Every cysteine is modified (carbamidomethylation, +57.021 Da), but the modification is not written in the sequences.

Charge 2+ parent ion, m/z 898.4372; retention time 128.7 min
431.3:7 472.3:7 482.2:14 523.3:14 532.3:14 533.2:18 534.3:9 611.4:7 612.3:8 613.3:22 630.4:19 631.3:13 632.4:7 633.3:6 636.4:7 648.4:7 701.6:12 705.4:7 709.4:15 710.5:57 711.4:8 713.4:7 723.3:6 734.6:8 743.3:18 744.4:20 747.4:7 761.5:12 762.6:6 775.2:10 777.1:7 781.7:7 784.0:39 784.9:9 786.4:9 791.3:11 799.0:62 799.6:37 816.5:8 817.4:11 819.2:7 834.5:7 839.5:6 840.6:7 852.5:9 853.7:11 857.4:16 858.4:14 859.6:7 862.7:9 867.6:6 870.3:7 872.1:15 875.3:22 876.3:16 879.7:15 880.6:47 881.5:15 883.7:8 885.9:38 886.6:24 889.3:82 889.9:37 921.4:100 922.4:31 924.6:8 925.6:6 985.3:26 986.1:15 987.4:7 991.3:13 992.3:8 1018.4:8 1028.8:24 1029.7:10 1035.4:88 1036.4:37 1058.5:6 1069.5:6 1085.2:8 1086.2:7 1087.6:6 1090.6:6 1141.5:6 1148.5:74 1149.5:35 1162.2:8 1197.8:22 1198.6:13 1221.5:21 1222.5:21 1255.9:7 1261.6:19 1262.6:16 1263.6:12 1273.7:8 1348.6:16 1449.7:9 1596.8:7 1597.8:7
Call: QAFTSIINPDWDFNK, 0.99
PTMs: none
Calculated monoisotopic mass: 1794.8577 Da
Share of listed intensity explained: 43%
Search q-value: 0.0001
Neutral mass: 1794.860 Da
Order not shown by the fragments: P9-D10, D12-K15
Peak labels:
- 431.3: b4-NH3
- 523.3: y4
- 630.4: b6-H2O
- 648.4: b6
- 709.4: y5
- 743.3: b7-H2O
- 744.4: b7-NH3
- 761.5: b7
- 762.6: b7 isotope
- 799.0: y13++
- 834.5: y14++
- 857.4: b8-H2O
- 889.3: p-H2O++
- 921.4: y7
- 922.4: y7 isotope
- 1018.4: y8-NH3
- 1035.4: y8
- 1036.4: y8 isotope
- 1069.5: b10-H2O
- 1087.6: b10
- 1148.5: y9
- 1149.5: y9 isotope
- 1261.6: y10
- 1262.6: y10 isotope
- 1348.6: y11
- 1449.7: y12
- 1596.8: y13
- 1597.8: y13 isotope

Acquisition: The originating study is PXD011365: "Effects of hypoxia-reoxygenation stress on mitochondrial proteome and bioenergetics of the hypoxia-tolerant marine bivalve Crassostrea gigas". Organism of origin: Magallana gigas. Experimental condition: material: gill mitochondria; extract: phosphoprotein-enriched mitochondrial proteins. Protease for the digest: trypsin. The peptide ions were fragmented by CID. Fragment masses are of low resolution, good to about 0.5 m/z.